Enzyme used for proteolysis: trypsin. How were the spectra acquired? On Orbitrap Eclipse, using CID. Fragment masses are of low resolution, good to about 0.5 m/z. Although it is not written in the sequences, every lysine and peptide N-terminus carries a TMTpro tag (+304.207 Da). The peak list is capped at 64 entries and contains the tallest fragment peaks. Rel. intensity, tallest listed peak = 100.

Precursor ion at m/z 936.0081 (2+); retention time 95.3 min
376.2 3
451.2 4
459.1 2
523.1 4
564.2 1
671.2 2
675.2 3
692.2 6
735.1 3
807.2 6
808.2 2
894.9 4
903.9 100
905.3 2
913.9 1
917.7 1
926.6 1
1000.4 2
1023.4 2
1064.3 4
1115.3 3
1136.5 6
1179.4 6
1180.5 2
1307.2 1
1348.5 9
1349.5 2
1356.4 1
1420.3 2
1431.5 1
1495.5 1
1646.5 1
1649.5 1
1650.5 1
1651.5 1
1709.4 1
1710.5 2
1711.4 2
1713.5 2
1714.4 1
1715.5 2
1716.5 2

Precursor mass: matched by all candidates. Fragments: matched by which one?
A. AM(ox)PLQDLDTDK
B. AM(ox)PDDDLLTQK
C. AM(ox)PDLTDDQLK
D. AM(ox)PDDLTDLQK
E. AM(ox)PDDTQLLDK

C

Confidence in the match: 99%
Annotated peaks: [(1348.5, "y(9)"), (692.2, "y(3)"), (1136.5, "y(7)"), (807.2, "y(4)"), (1179.4, "b(8)"), (1064.3, "b(7)"), (523.1, "b(2)"), (451.2, "y(1)"), (735.1, "b(4)"), (376.2, "b(1)"), (675.2, "y(3)-NH3"), (1023.4, "y(6)"), (1420.3, "b(10)"), (905.3, "y(5)-NH3"), (1349.5, "y(9) isotope"), (808.2, "y(4) isotope"), (1180.5, "b(8) isotope"), (564.2, "y(2)")]